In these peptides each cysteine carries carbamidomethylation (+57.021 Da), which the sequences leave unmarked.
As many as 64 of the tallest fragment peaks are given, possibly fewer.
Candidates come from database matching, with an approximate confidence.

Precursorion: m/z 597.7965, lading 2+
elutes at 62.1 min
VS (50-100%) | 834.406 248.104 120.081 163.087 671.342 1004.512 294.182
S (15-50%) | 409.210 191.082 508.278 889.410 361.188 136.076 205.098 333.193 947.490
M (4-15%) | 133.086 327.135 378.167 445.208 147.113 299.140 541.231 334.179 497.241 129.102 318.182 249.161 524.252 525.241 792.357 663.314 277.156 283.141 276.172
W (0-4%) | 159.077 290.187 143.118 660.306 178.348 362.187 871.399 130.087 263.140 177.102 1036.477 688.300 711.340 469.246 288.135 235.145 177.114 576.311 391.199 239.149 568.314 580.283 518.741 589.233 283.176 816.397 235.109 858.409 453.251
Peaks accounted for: 147.113 [y1 +K], 294.182 [y2 +F], 409.210 [y3 +D], 508.278 [y4 +V], 671.342 [y5 +Y], 834.406 [y6 +Y], 947.490 [y7 +L], 1004.512 [y8 +G], 191.082 [b1 +[Carbamyl]-F], 248.104 [b2 +G], 361.188 [b3 +L], 524.252 [b4 +Y], 129.102 [y1-H2O], 130.087 [y1-NH3], 276.172 [y2-H2O], 277.156 [y2-NH3], 391.199 [y3-H2O], 816.397 [y6-H2O], 163.087 [a1], 333.193 [a3], 235.145 [int. YV-CO], 263.140 [int. YV], 299.140 [int. YY-CO], 327.135 [int. YY], 334.179 [int. GLY], 378.167 [int. YVD], 497.241 [int. GLYY], 541.231 [int. YYVD], 120.081 [imm(F)], 136.076 [imm(Y)]
Potential peptides:
  [Carbamyl]-FGLYYVDFK: good
Modified residues: carbamylation on the N-terminus | Elemental formula: C60H79N11O15 | Bonds covered: 8 of 8 | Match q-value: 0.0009 | Measured neutral mass: 1193.578 Da | Stretches of unproven order: none

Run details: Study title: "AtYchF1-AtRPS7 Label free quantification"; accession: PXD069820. Sample: Arabidopsis thaliana. Sample conditions: material: whole seedlings; time: 11 days old. Digestion was done with trypsin. The instrument was Orbitrap Fusion Lumos, and the fragmentation method was HCD.